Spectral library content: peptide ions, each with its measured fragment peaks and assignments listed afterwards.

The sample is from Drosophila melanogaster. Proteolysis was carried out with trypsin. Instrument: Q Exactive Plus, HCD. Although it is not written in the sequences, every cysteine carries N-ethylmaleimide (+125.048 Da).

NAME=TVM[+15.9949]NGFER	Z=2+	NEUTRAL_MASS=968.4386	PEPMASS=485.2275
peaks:
1. (70.066, 9)
2. (72.082, 24) = imm. V
3. (74.061, 10) = a_1
4. (84.045, 6) = imm. E-H2O
5. (84.081, 13)
6. (86.097, 23)
7. (87.056, 4) = imm. N
8. (90.095, 9)
9. (101.072, 8)
10. (102.055, 4) = imm. E
11. (110.072, 7)
12. (112.087, 3) = imm. R-NH3
13. (120.048, 2)
14. (120.081, 4) = imm. F
15. (129.066, 3)
16. (129.103, 27)
17. (136.076, 5)
18. (137.104, 4)
19. (137.117, 14)
20. (147.113, 6)
21. (155.127, 10)
22. (157.098, 2)
23. (157.109, 4) = y_1-H2O
24. (157.134, 3)
25. (166.086, 2)
26. (173.129, 100) = a_2
27. (175.119, 19) = y_1
28. (183.113, 4) = b_2-H2O
29. (185.128, 13)
30. (201.124, 33) = b_2
31. (229.119, 4)
32. (238.165, 3)
33. (256.175, 14)
34. (262.086, 4) = int M[+15.9949]N
35. (304.162, 3) = y_2
36. (344.656, 4)
37. (345.225, 3)
38. (348.159, 5) = b_3
39. (353.169, 5) = y_6-CH4SO^2
40. (376.655, 6) = y_6-NH3^2
41. (385.169, 13) = y_6^2
42. (385.237, 3)
43. (385.739, 3)
44. (386.240, 5)
45. (434.703, 5) = y_7^2
46. (444.715, 3)
47. (451.229, 3) = y_3
48. (453.229, 5) = prec-CH4SO^2
49. (466.247, 4)
50. (467.257, 3)
51. (474.268, 3)
52. (476.271, 3)
53. (476.765, 8)
54. (508.252, 10) = y_4
55. (622.295, 21) = y_5
56. (625.333, 3)
57. (676.859, 3)
58. (696.369, 3)
59. (700.363, 3)
60. (705.332, 19) = y_6-CH4SO
61. (725.329, 3)
62. (769.330, 43) = y_6
63. (795.437, 3)
64. (813.445, 2)
Estimated confidence: 0.99

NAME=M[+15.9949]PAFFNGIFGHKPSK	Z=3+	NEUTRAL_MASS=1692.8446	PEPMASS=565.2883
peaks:
1. (120.081, 100) = imm. F
2. (129.103, 50) = y_1-H2O
3. (130.087, 12) = y_1-NH3
4. (136.076, 32)
5. (137.117, 59)
6. (147.113, 20) = y_1
7. (169.097, 12)
8. (181.097, 30) = b_2-CH4SO
9. (185.128, 18)
10. (187.144, 79)
11. (207.113, 16)
12. (215.103, 33)
13. (215.139, 22)
14. (217.101, 13) = a_2
15. (225.087, 22)
16. (225.124, 13)
17. (243.098, 34)
18. (243.134, 67)
19. (245.096, 36) = b_2
20. (252.135, 12) = b_3-CH4SO
21. (266.161, 14)
22. (271.129, 17)
23. (313.187, 13) = y_3-H2O
24. (316.133, 25) = b_3
25. (326.150, 38)
26. (331.198, 49) = y_3
27. (372.155, 12)
28. (391.720, 16) = y_7-H2O^2
29. (400.725, 45) = y_7^2
30. (423.745, 19)
31. (459.294, 18) = y_4
32. (470.251, 31) = int FGHK
33. (508.287, 13)
34. (516.276, 23) = y_14^3
35. (537.953, 24)
36. (538.286, 28)
37. (542.799, 36) = y_10^2
38. (543.957, 63) = prec-CH4SO^3
39. (544.291, 72) = prec-CH4SO^3 isotope
40. (553.613, 16)
41. (559.287, 26) = prec-H2O^3
42. (559.617, 33) = prec-NH3^3
43. (571.382, 18)
44. (593.799, 30)
45. (608.849, 13)
46. (616.334, 33) = y_11^2
47. (650.335, 12)
48. (652.366, 44)
49. (653.373, 52) = y_6
50. (675.333, 16)
51. (678.850, 31)
52. (689.867, 34) = y_12^2
53. (690.369, 41) = y_12^2 isotope
54. (710.849, 71)
55. (717.332, 32) = b_7-CH4SO
56. (725.387, 35) = y_13^2
57. (725.896, 68)
58. (773.912, 36) = y_14^2
59. (781.335, 40) = b_7
60. (800.442, 84) = y_7
61. (830.418, 14) = b_8-CH4SO
62. (846.482, 60)
63. (899.521, 19)
64. (916.450, 67)
Estimated confidence: 0.99

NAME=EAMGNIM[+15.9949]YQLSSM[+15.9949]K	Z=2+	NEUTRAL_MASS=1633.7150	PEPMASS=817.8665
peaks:
1. (120.081, 16)
2. (126.079, 23)
3. (129.103, 20) = y_1-H2O
4. (130.086, 15) = y_1-NH3
5. (136.076, 61) = imm. Y
6. (147.113, 30) = y_1
7. (154.074, 23)
8. (155.082, 13)
9. (173.092, 24) = a_2
10. (183.077, 18) = b_2-H2O
11. (201.087, 76) = b_2
12. (262.140, 14)
13. (271.140, 13)
14. (278.114, 29)
15. (294.148, 20) = y_2
16. (303.113, 41) = int MGN
17. (314.117, 46) = b_3-H2O
18. (335.135, 56)
19. (371.138, 13) = b_4-H2O
20. (381.180, 41) = y_3
21. (388.200, 19)
22. (389.182, 24)
23. (404.215, 12) = y_4-CH4SO
24. (406.208, 16)
25. (434.204, 12)
26. (452.218, 13)
27. (468.213, 86) = y_4
28. (485.182, 19) = b_5-H2O
29. (486.165, 30) = b_5-NH3
30. (540.266, 27)
31. (581.297, 39) = y_5
32. (598.266, 45) = b_6-H2O
33. (599.252, 17) = b_6-NH3
34. (616.278, 12) = b_6
35. (685.828, 14) = y_12-CH4SO^2
36. (709.362, 25) = y_6
37. (717.825, 30) = y_12^2
38. (776.860, 12)
39. (777.357, 13)
40. (784.875, 20)
41. (794.281, 18)
42. (795.282, 18)
43. (798.353, 21)
44. (808.422, 21) = y_7-CH4SO
45. (872.418, 71) = y_7
46. (923.322, 17)
47. (924.326, 21)
48. (927.395, 15)
49. (939.460, 13)
50. (955.457, 58) = y_8-CH4SO
51. (1003.462, 15)
52. (1019.455, 100) = y_8
53. (1034.354, 12)
54. (1035.358, 13)
55. (1051.383, 15)
56. (1052.385, 22)
57. (1068.543, 23) = y_9-CH4SO
58. (1132.539, 39) = y_9
59. (1198.451, 29)
60. (1199.453, 80)
61. (1239.604, 29) = y_11-CH4SO
62. (1246.581, 16) = y_10
63. (1303.606, 27) = y_11
64. (1355.546, 27)
Estimated confidence: 0.99